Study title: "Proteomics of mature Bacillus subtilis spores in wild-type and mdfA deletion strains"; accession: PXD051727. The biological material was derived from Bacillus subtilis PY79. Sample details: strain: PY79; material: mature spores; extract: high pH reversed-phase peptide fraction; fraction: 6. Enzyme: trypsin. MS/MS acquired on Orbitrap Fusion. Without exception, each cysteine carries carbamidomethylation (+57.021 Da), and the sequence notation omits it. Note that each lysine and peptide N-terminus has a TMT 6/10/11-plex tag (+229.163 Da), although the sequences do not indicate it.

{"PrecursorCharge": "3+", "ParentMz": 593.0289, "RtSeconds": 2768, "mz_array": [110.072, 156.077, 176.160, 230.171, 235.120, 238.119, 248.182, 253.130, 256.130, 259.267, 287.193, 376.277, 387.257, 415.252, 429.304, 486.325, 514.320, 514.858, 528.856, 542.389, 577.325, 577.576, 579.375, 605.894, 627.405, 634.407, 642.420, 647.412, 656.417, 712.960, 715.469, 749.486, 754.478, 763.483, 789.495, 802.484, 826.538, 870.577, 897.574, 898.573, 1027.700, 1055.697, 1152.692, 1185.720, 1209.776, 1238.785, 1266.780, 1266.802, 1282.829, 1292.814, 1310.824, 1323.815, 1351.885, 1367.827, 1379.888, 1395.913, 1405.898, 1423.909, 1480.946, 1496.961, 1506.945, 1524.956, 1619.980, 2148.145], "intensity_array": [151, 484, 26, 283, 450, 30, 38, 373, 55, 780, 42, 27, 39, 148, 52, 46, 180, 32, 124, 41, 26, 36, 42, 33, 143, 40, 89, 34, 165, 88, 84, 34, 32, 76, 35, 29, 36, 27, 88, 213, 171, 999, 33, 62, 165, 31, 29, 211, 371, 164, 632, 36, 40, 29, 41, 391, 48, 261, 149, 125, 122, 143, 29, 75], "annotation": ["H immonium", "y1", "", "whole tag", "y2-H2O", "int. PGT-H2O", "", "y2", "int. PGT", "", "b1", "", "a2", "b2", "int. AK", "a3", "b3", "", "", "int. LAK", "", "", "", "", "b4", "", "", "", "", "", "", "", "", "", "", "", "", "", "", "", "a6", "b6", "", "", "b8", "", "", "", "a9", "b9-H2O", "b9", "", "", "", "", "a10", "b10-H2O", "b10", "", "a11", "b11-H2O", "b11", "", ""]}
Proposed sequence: GQVLAKPGTITPH (99%)
Monoisotopic mass: 1776.0663 Da | Precursor error: -0.8 ppm | Share of listed intensity explained: 67% | Bond coverage: 10 of 12 | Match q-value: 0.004 | Protein match: Elongation factor Tu (tuf, P33166) | Organism: Bacillus subtilis | Measured neutral mass: 1776.065 Da | Order taken from the database: A5-K6, P7-G8